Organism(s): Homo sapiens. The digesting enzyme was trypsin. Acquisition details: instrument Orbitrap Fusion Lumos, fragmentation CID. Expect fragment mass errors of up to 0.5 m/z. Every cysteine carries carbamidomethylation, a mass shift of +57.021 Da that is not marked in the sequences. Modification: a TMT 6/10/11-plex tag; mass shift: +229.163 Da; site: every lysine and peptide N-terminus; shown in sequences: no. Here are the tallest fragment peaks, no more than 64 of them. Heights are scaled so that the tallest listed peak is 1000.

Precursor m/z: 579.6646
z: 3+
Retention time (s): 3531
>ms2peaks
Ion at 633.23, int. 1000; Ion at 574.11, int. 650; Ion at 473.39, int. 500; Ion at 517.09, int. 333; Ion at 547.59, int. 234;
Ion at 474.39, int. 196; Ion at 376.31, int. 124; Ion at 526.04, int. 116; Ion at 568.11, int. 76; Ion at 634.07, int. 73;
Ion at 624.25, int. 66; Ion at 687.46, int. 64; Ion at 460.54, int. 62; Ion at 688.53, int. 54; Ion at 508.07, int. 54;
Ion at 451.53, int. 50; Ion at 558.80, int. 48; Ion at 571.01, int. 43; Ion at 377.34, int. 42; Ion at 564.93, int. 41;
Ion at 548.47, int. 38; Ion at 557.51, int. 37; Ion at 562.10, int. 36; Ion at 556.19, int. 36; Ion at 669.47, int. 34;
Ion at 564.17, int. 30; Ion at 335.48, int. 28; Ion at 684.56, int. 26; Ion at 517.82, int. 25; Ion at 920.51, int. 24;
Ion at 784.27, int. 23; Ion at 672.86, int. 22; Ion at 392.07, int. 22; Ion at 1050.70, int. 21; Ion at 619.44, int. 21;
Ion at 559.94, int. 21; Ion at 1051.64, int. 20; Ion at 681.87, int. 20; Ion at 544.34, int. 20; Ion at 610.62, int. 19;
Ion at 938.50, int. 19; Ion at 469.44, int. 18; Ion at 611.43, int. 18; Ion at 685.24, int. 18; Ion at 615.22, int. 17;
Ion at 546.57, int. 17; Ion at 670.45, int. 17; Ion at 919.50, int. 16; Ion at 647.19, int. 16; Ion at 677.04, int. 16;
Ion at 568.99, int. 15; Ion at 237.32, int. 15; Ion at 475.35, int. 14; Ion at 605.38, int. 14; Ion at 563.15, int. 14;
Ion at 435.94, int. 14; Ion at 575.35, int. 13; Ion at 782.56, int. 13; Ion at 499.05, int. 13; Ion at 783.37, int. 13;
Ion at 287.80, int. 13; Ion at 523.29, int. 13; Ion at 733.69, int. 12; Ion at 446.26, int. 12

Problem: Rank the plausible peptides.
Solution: NSSSSGTSLLTPK (confidence 0.99)

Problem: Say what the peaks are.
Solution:
b11^2 633.23
y2 473.39
b9-H2O^2 517.09
y2 iso1 474.39
y1 376.31
b9^2 526.04
y4 687.46
y1 iso1 377.34
y4-H2O 669.47
b9 1050.70
y4-H2O iso1 670.45

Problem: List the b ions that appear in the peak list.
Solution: b9 and b11.

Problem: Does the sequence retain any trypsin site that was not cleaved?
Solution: No missed sites.

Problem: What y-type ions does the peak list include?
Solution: y1, y2 and y4.

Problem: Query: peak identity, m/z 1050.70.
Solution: m/z 1050.70, ion b9, the first 9 residues (NSSSSGTSL), charge 1+.